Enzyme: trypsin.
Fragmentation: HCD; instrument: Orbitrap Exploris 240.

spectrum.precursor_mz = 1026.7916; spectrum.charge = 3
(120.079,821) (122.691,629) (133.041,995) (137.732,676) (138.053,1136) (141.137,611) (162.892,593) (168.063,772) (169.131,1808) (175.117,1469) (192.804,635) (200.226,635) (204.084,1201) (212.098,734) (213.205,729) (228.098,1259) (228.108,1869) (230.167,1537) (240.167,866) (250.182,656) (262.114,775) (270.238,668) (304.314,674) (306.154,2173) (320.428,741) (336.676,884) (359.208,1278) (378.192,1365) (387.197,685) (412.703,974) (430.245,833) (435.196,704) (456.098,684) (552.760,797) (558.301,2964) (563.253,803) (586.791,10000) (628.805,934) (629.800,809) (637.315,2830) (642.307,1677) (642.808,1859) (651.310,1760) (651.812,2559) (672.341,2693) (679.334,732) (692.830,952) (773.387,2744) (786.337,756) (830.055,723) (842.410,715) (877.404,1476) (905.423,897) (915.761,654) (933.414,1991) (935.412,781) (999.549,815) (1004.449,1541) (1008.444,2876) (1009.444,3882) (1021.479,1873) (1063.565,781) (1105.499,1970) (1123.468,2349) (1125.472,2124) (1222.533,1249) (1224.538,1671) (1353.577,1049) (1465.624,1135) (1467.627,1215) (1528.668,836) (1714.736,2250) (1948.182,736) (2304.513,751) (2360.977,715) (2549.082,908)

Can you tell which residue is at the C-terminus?
R, arginine.

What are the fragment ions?
120.079 immonium F, 133.041 immonium C(cam), 175.117 y1, 230.167 intact tag, 306.154 y2, 359.208 b1, 430.245 b2, 435.196 y3, 558.301 b3, 563.253 y4, 672.341 b4, 773.387 b5, 877.404 y7, 905.423 a6, 933.414 b6, 1004.449 b7, 1008.444 y8, 1123.468 y9, 1222.533 y10, 1465.624 y12

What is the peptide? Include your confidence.
(tmt)-EAQNTC(cam)AM(ox)LTTFNEVDMSNIQEMR - very likely, 90%

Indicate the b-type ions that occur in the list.
b1, b2, b3, b4, b5, b6 and b7.